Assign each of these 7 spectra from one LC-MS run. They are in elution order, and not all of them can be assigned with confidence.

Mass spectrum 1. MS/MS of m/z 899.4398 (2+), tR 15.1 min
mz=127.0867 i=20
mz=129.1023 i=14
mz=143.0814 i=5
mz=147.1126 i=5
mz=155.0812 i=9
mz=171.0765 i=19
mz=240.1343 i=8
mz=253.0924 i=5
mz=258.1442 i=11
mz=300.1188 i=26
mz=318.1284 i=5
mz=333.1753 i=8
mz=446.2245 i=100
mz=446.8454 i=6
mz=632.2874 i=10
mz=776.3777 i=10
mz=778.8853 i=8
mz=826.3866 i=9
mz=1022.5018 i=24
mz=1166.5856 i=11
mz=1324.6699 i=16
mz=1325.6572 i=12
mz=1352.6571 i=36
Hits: unidentified

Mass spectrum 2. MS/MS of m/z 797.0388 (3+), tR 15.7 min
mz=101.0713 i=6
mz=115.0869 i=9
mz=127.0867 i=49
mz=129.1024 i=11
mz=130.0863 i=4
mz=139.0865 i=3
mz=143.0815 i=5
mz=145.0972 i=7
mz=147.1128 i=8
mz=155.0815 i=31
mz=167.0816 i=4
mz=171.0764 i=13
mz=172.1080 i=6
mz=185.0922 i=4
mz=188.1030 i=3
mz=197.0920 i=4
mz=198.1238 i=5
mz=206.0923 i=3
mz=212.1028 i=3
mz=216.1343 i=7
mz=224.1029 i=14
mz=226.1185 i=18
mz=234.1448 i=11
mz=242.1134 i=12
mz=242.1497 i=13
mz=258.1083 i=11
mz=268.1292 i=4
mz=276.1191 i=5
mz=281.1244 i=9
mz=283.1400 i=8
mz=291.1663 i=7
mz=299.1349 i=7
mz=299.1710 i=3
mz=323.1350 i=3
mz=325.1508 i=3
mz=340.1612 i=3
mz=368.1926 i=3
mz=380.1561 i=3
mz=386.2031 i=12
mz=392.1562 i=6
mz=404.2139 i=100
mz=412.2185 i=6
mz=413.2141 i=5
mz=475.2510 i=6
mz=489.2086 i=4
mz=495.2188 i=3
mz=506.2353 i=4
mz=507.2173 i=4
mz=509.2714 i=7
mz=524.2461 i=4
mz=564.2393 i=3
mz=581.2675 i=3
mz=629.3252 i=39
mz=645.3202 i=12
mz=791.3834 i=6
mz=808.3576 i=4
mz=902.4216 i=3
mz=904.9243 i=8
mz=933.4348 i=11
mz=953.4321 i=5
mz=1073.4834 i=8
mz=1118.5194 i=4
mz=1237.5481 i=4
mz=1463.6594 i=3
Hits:
#1 GPSGPQGP(ox)GGPP(ox)GP(ox)KGNSGEPGAP(ox)GSK | unlikely, 35%
#2 GPSGPQGP(ox)GGP(ox)P(ox)GPKGNSGEPGAP(ox)GSK | unlikely, 35%
Positional isomers that this scan does not fully resolve.
Peak assignments (top candidate):
mz=101.0713 i=6 ann=imm. Q
mz=115.0869 i=9 ann=unassigned
mz=127.0867 i=49 ann=a2+
mz=129.1024 i=11 ann=y1-H2O+
mz=130.0863 i=4 ann=y1-NH3+
mz=139.0865 i=3 ann=unassigned
mz=143.0815 i=5 ann=internal GP(ox)-CO
mz=145.0972 i=7 ann=unassigned
mz=147.1128 i=8 ann=y1+
mz=155.0815 i=31 ann=b2+
mz=167.0816 i=4 ann=internal PS-H2O
mz=171.0764 i=13 ann=internal GP(ox)
mz=172.1080 i=6 ann=unassigned
mz=185.0922 i=4 ann=internal PS
mz=188.1030 i=3 ann=unassigned
mz=197.0920 i=4 ann=unassigned
mz=198.1238 i=5 ann=internal PQ-CO
mz=206.0923 i=3 ann=unassigned
mz=212.1028 i=3 ann=internal GGP
mz=216.1343 i=7 ann=y2-H2O+
mz=224.1029 i=14 ann=b3-H2O+
mz=226.1185 i=18 ann=internal PQ
mz=234.1448 i=11 ann=y2+
mz=242.1134 i=12 ann=b3+
mz=242.1497 i=13 ann=internal P(ox)K
mz=258.1083 i=11 ann=internal P(ox)GS
mz=268.1292 i=4 ann=internal GPP(ox)
mz=276.1191 i=5 ann=unassigned
mz=281.1244 i=9 ann=b4-H2O+
mz=283.1400 i=8 ann=internal GPQ
mz=291.1663 i=7 ann=y3+
mz=299.1349 i=7 ann=b4+
mz=299.1710 i=3 ann=internal GP(ox)K
mz=323.1350 i=3 ann=unassigned
mz=325.1508 i=3 ann=internal P(ox)GGP
mz=340.1612 i=3 ann=internal GPQG
mz=368.1926 i=3 ann=unassigned
mz=380.1561 i=3 ann=unassigned
mz=386.2031 i=12 ann=y4-H2O+
mz=392.1562 i=6 ann=unassigned
mz=404.2139 i=100 ann=y4+
mz=412.2185 i=6 ann=internal P(ox)GP(ox)K
mz=413.2141 i=5 ann=internal P(ox)KGN
mz=475.2510 i=6 ann=y5+
mz=489.2086 i=4 ann=unassigned
mz=495.2188 i=3 ann=internal P(ox)GGPP(ox)G
mz=506.2353 i=4 ann=b6-H2O+
mz=507.2173 i=4 ann=b6-NH3+
mz=509.2714 i=7 ann=internal PP(ox)GP(ox)K
mz=524.2461 i=4 ann=b6+
mz=564.2393 i=3 ann=b7-NH3+
mz=581.2675 i=3 ann=b7+
mz=629.3252 i=39 ann=y7+
mz=645.3202 i=12 ann=unassigned
mz=791.3834 i=6 ann=y17++
mz=808.3576 i=4 ann=b10+
mz=902.4216 i=3 ann=y10+
mz=904.9243 i=8 ann=y20++
mz=933.4348 i=11 ann=y21++
mz=953.4321 i=5 ann=unassigned
mz=1073.4834 i=8 ann=y12+
mz=1118.5194 i=4 ann=unassigned
mz=1237.5481 i=4 ann=unassigned
mz=1463.6594 i=3 ann=unassigned

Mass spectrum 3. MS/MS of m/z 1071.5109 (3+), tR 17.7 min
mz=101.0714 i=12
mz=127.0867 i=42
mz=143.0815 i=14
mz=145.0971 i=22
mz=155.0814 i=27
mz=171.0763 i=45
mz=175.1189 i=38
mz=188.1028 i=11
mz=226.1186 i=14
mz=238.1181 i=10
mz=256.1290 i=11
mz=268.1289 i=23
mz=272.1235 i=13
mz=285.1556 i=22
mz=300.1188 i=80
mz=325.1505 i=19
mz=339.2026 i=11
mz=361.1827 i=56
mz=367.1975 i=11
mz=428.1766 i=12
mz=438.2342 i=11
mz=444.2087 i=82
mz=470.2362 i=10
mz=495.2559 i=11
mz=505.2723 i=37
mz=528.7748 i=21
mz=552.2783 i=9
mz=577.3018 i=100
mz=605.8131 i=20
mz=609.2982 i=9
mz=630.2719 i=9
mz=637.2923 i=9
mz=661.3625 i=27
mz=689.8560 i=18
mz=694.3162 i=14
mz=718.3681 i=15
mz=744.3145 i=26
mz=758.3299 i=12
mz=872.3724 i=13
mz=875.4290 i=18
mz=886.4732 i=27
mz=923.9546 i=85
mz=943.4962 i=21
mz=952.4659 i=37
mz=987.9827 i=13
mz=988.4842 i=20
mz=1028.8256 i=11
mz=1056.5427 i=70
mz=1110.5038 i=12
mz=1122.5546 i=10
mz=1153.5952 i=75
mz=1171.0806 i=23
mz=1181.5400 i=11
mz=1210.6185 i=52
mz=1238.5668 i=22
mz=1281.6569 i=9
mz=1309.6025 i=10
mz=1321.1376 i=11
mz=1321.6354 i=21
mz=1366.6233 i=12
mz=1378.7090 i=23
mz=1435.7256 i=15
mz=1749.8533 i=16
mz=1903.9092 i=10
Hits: no peptide assigned

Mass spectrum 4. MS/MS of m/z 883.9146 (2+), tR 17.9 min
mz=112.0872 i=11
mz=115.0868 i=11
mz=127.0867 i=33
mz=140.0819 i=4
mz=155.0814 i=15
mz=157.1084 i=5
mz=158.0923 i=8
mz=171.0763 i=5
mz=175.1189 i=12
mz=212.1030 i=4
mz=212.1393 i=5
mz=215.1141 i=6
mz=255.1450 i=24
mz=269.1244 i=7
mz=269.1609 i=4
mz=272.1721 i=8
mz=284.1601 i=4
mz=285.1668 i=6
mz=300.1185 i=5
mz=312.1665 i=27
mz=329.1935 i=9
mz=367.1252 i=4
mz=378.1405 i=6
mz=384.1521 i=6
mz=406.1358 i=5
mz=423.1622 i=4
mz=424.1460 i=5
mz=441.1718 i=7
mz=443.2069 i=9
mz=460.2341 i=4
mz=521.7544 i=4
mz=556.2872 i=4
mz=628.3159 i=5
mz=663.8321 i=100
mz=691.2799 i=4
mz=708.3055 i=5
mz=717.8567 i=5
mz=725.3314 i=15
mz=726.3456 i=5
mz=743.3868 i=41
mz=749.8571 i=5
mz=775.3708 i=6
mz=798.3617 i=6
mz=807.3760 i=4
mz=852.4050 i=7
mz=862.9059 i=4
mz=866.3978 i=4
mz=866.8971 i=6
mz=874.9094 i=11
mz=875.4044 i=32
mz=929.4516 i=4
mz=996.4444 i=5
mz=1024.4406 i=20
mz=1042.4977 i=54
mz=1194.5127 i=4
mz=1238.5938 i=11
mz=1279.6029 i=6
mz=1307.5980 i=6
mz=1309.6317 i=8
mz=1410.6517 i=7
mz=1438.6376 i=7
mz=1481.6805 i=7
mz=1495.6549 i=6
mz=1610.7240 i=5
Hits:
#1 GPNGDAGRP(ox)GEP(ox)GLMGPR | likely, 75%
Peak assignments:
mz=112.0872 i=11 ann=imm. R-NH3
mz=115.0868 i=11 ann=unassigned
mz=127.0867 i=33 ann=a2+
mz=140.0819 i=4 ann=unassigned
mz=155.0814 i=15 ann=b2+
mz=157.1084 i=5 ann=y1-H2O+
mz=158.0923 i=8 ann=y1-NH3+
mz=171.0763 i=5 ann=internal P(ox)G
mz=175.1189 i=12 ann=y1+
mz=212.1030 i=4 ann=internal PN
mz=212.1393 i=5 ann=unassigned
mz=215.1141 i=6 ann=unassigned
mz=255.1450 i=24 ann=y2-NH3+
mz=269.1244 i=7 ann=b3+
mz=269.1609 i=4 ann=unassigned
mz=272.1721 i=8 ann=y2+
mz=284.1601 i=4 ann=internal P(ox)GL
mz=285.1668 i=6 ann=internal AGR
mz=300.1185 i=5 ann=internal P(ox)GE
mz=312.1665 i=27 ann=y3-NH3+
mz=329.1935 i=9 ann=y3+
mz=367.1252 i=4 ann=unassigned
mz=378.1405 i=6 ann=unassigned
mz=384.1521 i=6 ann=internal PNGD
mz=406.1358 i=5 ann=unassigned
mz=423.1622 i=4 ann=b5-H2O+
mz=424.1460 i=5 ann=b5-NH3+
mz=441.1718 i=7 ann=b5+
mz=443.2069 i=9 ann=y4-NH3+
mz=460.2341 i=4 ann=y4+
mz=521.7544 i=4 ann=y10++
mz=556.2872 i=4 ann=y5-NH3+
mz=628.3159 i=5 ann=y12++
mz=663.8321 i=100 ann=y13++
mz=691.2799 i=4 ann=unassigned
mz=708.3055 i=5 ann=b8-NH3+
mz=717.8567 i=5 ann=unassigned
mz=725.3314 i=15 ann=b8+
mz=726.3456 i=5 ann=unassigned
mz=743.3868 i=41 ann=y7+
mz=749.8571 i=5 ann=y15++
mz=775.3708 i=6 ann=unassigned
mz=798.3617 i=6 ann=y16-NH3++
mz=807.3760 i=4 ann=unassigned
mz=852.4050 i=7 ann=unassigned
mz=862.9059 i=4 ann=unassigned
mz=866.3978 i=4 ann=unassigned
mz=866.8971 i=6 ann=unassigned
mz=874.9094 i=11 ann=parent-H2O++
mz=875.4044 i=32 ann=parent-NH3++
mz=929.4516 i=4 ann=y9+
mz=996.4444 i=5 ann=a11+
mz=1024.4406 i=20 ann=b11+
mz=1042.4977 i=54 ann=y10+
mz=1194.5127 i=4 ann=b13+
mz=1238.5938 i=11 ann=y12-NH3+
mz=1279.6029 i=6 ann=a14+
mz=1307.5980 i=6 ann=b14+
mz=1309.6317 i=8 ann=y13-NH3+
mz=1410.6517 i=7 ann=a15+
mz=1438.6376 i=7 ann=b15+
mz=1481.6805 i=7 ann=y15-NH3+
mz=1495.6549 i=6 ann=b16+
mz=1610.7240 i=5 ann=unassigned

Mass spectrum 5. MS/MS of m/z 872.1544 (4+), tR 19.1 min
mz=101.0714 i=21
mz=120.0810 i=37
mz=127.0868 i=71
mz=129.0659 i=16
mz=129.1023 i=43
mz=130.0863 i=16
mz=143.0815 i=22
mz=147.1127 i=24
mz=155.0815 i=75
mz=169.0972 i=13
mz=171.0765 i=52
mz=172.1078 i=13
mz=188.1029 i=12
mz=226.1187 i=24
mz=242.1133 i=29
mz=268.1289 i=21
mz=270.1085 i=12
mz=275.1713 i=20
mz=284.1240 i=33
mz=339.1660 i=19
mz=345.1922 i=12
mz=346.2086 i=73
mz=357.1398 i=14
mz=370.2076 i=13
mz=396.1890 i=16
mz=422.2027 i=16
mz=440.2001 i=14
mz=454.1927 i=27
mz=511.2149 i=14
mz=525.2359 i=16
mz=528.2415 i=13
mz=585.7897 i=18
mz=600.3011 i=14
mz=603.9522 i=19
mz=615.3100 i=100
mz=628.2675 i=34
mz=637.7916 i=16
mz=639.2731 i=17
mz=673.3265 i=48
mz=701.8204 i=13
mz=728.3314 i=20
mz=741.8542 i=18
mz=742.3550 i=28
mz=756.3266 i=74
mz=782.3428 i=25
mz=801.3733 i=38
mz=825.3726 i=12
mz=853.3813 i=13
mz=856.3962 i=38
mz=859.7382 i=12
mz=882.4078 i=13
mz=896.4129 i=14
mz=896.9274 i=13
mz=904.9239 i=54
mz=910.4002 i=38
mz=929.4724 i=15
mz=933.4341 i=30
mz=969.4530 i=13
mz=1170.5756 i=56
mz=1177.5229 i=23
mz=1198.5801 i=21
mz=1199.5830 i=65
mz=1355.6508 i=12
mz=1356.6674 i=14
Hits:
#1 GAP(ox)GDRGEPGPP(ox)GPAGFAGPP(ox)GADGQP(ox)GAKGEPGDAGAK | unlikely, 35%
Peak assignments:
mz=101.0714 i=21 ann=a2+
mz=120.0810 i=37 ann=imm. F
mz=127.0868 i=71 ann=internal PG-CO
mz=129.0659 i=16 ann=b2+
mz=129.1023 i=43 ann=y1-H2O+
mz=130.0863 i=16 ann=y1-NH3+
mz=143.0815 i=22 ann=internal P(ox)G-CO
mz=147.1127 i=24 ann=y1+
mz=155.0815 i=75 ann=internal PG
mz=169.0972 i=13 ann=internal PA
mz=171.0765 i=52 ann=internal P(ox)G
mz=172.1078 i=13 ann=unassigned
mz=188.1029 i=12 ann=unassigned
mz=226.1187 i=24 ann=internal GPA
mz=242.1133 i=29 ann=b3+
mz=268.1289 i=21 ann=internal GPP(ox)
mz=270.1085 i=12 ann=internal PGD
mz=275.1713 i=20 ann=y3+
mz=284.1240 i=33 ann=internal GEP
mz=339.1660 i=19 ann=internal P(ox)GPA
mz=345.1922 i=12 ann=unassigned
mz=346.2086 i=73 ann=y4+
mz=357.1398 i=14 ann=internal AP(ox)GD
mz=370.2076 i=13 ann=internal P(ox)GAK
mz=396.1890 i=16 ann=internal P(ox)GPAG
mz=422.2027 i=16 ann=internal PGPP(ox)G
mz=440.2001 i=14 ann=unassigned
mz=454.1927 i=27 ann=internal PP(ox)GAD
mz=511.2149 i=14 ann=internal PP(ox)GADG
mz=525.2359 i=16 ann=unassigned
mz=528.2415 i=13 ann=unassigned
mz=585.7897 i=18 ann=y13++
mz=600.3011 i=14 ann=unassigned
mz=603.9522 i=19 ann=unassigned
mz=615.3100 i=100 ann=y7+
mz=628.2675 i=34 ann=internal P(ox)GDRGE
mz=637.7916 i=16 ann=b14++
mz=639.2731 i=17 ann=unassigned
mz=673.3265 i=48 ann=unassigned
mz=701.8204 i=13 ann=b16++
mz=728.3314 i=20 ann=a8+
mz=741.8542 i=18 ann=unassigned
mz=742.3550 i=28 ann=unassigned
mz=756.3266 i=74 ann=b8+
mz=782.3428 i=25 ann=unassigned
mz=801.3733 i=38 ann=y9+
mz=825.3726 i=12 ann=unassigned
mz=853.3813 i=13 ann=b9+
mz=856.3962 i=38 ann=y19++
mz=859.7382 i=12 ann=unassigned
mz=882.4078 i=13 ann=a10+
mz=896.4129 i=14 ann=y20-NH3++
mz=896.9274 i=13 ann=unassigned
mz=904.9239 i=54 ann=y20++
mz=910.4002 i=38 ann=b10+
mz=929.4724 i=15 ann=y10+
mz=933.4341 i=30 ann=y21++
mz=969.4530 i=13 ann=unassigned
mz=1170.5756 i=56 ann=y13+
mz=1177.5229 i=23 ann=b13+
mz=1198.5801 i=21 ann=unassigned
mz=1199.5830 i=65 ann=unassigned
mz=1355.6508 i=12 ann=y15+
mz=1356.6674 i=14 ann=unassigned

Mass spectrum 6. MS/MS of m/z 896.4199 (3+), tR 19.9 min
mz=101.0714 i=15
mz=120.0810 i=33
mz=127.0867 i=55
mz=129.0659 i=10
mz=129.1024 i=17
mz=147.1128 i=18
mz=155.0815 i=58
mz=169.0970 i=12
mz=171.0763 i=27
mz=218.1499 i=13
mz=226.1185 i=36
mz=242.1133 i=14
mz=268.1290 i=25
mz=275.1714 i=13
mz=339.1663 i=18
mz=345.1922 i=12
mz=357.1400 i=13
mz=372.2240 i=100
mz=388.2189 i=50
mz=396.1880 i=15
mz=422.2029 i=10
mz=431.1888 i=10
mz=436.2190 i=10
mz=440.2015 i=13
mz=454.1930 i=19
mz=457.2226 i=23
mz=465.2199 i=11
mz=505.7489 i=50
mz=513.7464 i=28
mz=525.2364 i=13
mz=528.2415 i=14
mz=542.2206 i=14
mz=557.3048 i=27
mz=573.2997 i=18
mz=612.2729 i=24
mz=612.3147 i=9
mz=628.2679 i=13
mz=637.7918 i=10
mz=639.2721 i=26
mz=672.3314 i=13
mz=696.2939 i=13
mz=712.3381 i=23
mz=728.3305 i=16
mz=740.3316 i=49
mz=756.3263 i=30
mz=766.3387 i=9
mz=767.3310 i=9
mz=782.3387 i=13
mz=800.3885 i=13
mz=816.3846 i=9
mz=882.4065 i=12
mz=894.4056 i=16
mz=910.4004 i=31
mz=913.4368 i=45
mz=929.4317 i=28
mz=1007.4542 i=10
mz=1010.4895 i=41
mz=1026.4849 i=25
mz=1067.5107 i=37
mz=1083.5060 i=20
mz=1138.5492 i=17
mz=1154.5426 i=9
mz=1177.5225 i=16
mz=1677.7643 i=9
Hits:
#1 GAPGDRGEP(ox)GPP(ox)GPAGFAGPP(ox)GADGQPGAK | possible, 45%
#2 GAP(ox)GDRGEPGPP(ox)GPAGFAGPP(ox)GADGQPGAK | unlikely, 20%
Positional isomers that this scan does not fully resolve.
Peak assignments (top candidate):
mz=101.0714 i=15 ann=a2+
mz=120.0810 i=33 ann=imm. F
mz=127.0867 i=55 ann=internal PG-CO
mz=129.0659 i=10 ann=b2+
mz=129.1024 i=17 ann=y1-H2O+
mz=147.1128 i=18 ann=y1+
mz=155.0815 i=58 ann=internal PG
mz=169.0970 i=12 ann=internal AP
mz=171.0763 i=27 ann=internal P(ox)G
mz=218.1499 i=13 ann=y2+
mz=226.1185 i=36 ann=b3+
mz=242.1133 i=14 ann=internal P(ox)GA
mz=268.1290 i=25 ann=internal P(ox)GP
mz=275.1714 i=13 ann=y3+
mz=339.1663 i=18 ann=internal P(ox)GPA
mz=345.1922 i=12 ann=unassigned
mz=357.1400 i=13 ann=internal GEP(ox)G
mz=372.2240 i=100 ann=y4+
mz=388.2189 i=50 ann=unassigned
mz=396.1880 i=15 ann=internal P(ox)GPAG
mz=422.2029 i=10 ann=unassigned
mz=431.1888 i=10 ann=unassigned
mz=436.2190 i=10 ann=internal PP(ox)GPA
mz=440.2015 i=13 ann=unassigned
mz=454.1930 i=19 ann=internal PP(ox)GAD
mz=457.2226 i=23 ann=y10++
mz=465.2199 i=11 ann=unassigned
mz=505.7489 i=50 ann=y11++
mz=513.7464 i=28 ann=unassigned
mz=525.2364 i=13 ann=unassigned
mz=528.2415 i=14 ann=unassigned
mz=542.2206 i=14 ann=internal P(ox)GADGQ
mz=557.3048 i=27 ann=y6+
mz=573.2997 i=18 ann=unassigned
mz=612.2729 i=24 ann=internal PGDRGE
mz=612.3147 i=9 ann=unassigned
mz=628.2679 i=13 ann=unassigned
mz=637.7918 i=10 ann=b14++
mz=639.2721 i=26 ann=unassigned
mz=672.3314 i=13 ann=y7+
mz=696.2939 i=13 ann=unassigned
mz=712.3381 i=23 ann=a8+
mz=728.3305 i=16 ann=unassigned
mz=740.3316 i=49 ann=b8+
mz=756.3263 i=30 ann=unassigned
mz=766.3387 i=9 ann=unassigned
mz=767.3310 i=9 ann=unassigned
mz=782.3387 i=13 ann=unassigned
mz=800.3885 i=13 ann=y9+
mz=816.3846 i=9 ann=unassigned
mz=882.4065 i=12 ann=a10+
mz=894.4056 i=16 ann=unassigned
mz=910.4004 i=31 ann=b10+
mz=913.4368 i=45 ann=y10+
mz=929.4317 i=28 ann=unassigned
mz=1007.4542 i=10 ann=b11+
mz=1010.4895 i=41 ann=y11+
mz=1026.4849 i=25 ann=unassigned
mz=1067.5107 i=37 ann=y12+
mz=1083.5060 i=20 ann=unassigned
mz=1138.5492 i=17 ann=y13+
mz=1154.5426 i=9 ann=unassigned
mz=1177.5225 i=16 ann=b13+
mz=1677.7643 i=9 ann=b19+

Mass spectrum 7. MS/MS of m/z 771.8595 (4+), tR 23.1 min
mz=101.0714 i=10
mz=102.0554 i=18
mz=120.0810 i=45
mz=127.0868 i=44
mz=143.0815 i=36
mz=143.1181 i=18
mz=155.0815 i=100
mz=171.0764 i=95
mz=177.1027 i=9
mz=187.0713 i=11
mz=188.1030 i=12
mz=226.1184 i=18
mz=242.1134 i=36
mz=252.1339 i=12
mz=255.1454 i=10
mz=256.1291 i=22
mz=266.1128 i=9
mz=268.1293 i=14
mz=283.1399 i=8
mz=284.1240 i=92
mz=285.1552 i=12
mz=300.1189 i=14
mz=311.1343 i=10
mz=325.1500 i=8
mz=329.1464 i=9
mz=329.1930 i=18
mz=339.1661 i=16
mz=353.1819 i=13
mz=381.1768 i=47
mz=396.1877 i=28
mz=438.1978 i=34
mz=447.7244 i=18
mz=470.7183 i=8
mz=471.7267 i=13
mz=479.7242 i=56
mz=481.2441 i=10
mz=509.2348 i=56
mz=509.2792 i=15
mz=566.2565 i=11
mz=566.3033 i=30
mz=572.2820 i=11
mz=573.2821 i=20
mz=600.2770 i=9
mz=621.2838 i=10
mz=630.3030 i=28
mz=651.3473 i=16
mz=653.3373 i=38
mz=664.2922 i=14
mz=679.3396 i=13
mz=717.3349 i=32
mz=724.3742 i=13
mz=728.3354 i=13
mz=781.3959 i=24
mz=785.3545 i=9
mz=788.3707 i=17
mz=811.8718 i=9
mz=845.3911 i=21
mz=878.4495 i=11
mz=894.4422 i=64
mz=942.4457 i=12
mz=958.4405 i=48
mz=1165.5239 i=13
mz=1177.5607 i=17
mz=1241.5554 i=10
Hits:
#1 GLP(ox)GPP(ox)GAP(ox)GPQGFQGPPGEPGEP(ox)GASGP(ox)MGPR | unlikely, 10%
#2 GLP(ox)GPP(ox)GAPGPQGFQGPP(ox)GEPGEP(ox)GASGPM(ox)GPR | unlikely, 10%
#3 GLP(ox)GPP(ox)GAP(ox)GPQGFQGPPGEPGEP(ox)GASGPM(ox)GPR | unlikely, 10%
Positional isomers that this scan does not fully resolve.
Peak assignments (top candidate):
mz=101.0714 i=10 ann=imm. Q
mz=102.0554 i=18 ann=imm. E
mz=120.0810 i=45 ann=imm. F
mz=127.0868 i=44 ann=unassigned
mz=143.0815 i=36 ann=unassigned
mz=143.1181 i=18 ann=a2+
mz=155.0815 i=100 ann=unassigned
mz=171.0764 i=95 ann=unassigned
mz=177.1027 i=9 ann=unassigned
mz=187.0713 i=11 ann=unassigned
mz=188.1030 i=12 ann=unassigned
mz=226.1184 i=18 ann=unassigned
mz=242.1134 i=36 ann=internal P(ox)GA
mz=252.1339 i=12 ann=internal GPP
mz=255.1454 i=10 ann=y2-NH3+
mz=256.1291 i=22 ann=unassigned
mz=266.1128 i=9 ann=internal PGE-H2O
mz=268.1293 i=14 ann=internal P(ox)GP
mz=283.1399 i=8 ann=internal GPQ
mz=284.1240 i=92 ann=internal PGE
mz=285.1552 i=12 ann=unassigned
mz=300.1189 i=14 ann=internal GEP(ox)
mz=311.1343 i=10 ann=unassigned
mz=325.1500 i=8 ann=internal GPP(ox)G
mz=329.1464 i=9 ann=internal P(ox)GAS
mz=329.1930 i=18 ann=y3+
mz=339.1661 i=16 ann=internal PP(ox)GA
mz=353.1819 i=13 ann=unassigned
mz=381.1768 i=47 ann=internal P(ox)GPP(ox)
mz=396.1877 i=28 ann=internal P(ox)GPQ
mz=438.1978 i=34 ann=internal P(ox)GPP(ox)G
mz=447.7244 i=18 ann=unassigned
mz=470.7183 i=8 ann=y10-H2O++
mz=471.7267 i=13 ann=unassigned
mz=479.7242 i=56 ann=y10++
mz=481.2441 i=10 ann=unassigned
mz=509.2348 i=56 ann=internal P(ox)GPP(ox)GA
mz=509.2792 i=15 ann=unassigned
mz=566.2565 i=11 ann=unassigned
mz=566.3033 i=30 ann=unassigned
mz=572.2820 i=11 ann=unassigned
mz=573.2821 i=20 ann=y5+
mz=600.2770 i=9 ann=internal P(ox)GPQGF
mz=621.2838 i=10 ann=y13++
mz=630.3030 i=28 ann=y6+
mz=651.3473 i=16 ann=a8+
mz=653.3373 i=38 ann=unassigned
mz=664.2922 i=14 ann=unassigned
mz=679.3396 i=13 ann=b8+
mz=717.3349 i=32 ann=y7+
mz=724.3742 i=13 ann=unassigned
mz=728.3354 i=13 ann=unassigned
mz=781.3959 i=24 ann=unassigned
mz=785.3545 i=9 ann=unassigned
mz=788.3707 i=17 ann=y8+
mz=811.8718 i=9 ann=unassigned
mz=845.3911 i=21 ann=y9+
mz=878.4495 i=11 ann=unassigned
mz=894.4422 i=64 ann=unassigned
mz=942.4457 i=12 ann=unassigned
mz=958.4405 i=48 ann=y10+
mz=1165.5239 i=13 ann=unassigned
mz=1177.5607 i=17 ann=unassigned
mz=1241.5554 i=10 ann=y13+

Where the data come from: Sample source (organism): Homo sapiens. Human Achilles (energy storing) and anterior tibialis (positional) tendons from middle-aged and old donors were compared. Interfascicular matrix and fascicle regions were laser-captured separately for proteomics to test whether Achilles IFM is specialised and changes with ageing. Laser capture microdissection of IFM or fascicle from 8 µm longitudinal sections, in-solution tryptic digestion, nanoLC (Ultimate 3000) on Q Exactive Orbitrap MS/MS. The protease here was trypsin. The instrument was Q Exactive.